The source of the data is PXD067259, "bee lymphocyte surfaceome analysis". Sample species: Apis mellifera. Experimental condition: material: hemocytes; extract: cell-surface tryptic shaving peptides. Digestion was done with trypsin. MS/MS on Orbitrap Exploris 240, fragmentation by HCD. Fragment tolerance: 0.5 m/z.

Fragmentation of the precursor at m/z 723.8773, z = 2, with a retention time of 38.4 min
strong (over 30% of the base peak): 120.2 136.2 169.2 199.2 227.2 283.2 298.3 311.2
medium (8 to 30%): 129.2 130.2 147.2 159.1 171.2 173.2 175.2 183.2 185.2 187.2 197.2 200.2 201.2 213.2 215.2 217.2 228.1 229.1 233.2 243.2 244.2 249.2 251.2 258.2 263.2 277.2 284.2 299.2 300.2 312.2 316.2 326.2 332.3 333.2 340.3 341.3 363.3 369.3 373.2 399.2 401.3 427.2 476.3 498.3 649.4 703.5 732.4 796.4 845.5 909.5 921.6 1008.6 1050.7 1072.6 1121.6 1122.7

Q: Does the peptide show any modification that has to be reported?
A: No, nothing to report.

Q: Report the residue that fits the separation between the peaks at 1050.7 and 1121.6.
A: The spacing of 70.9 matches alanine (A), whose residue mass is 71.0.

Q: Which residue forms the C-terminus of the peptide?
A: The residue is lysine (K).

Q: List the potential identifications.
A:
#1 VPEAEAFNLLSEK (confidence 99%)

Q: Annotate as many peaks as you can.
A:
imm F 120.2
y1-H2O 129.2
y1 147.2
a2 169.2
b2 197.2
y2-H2O 258.2
a3 298.3
b3 326.2
y3 363.3
a4 369.3
y4 476.3
a5 498.3
y6 703.5
y8 921.6
y9 1050.7
y10 1121.6
y10 M+1 1122.7

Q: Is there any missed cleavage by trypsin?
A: There are none.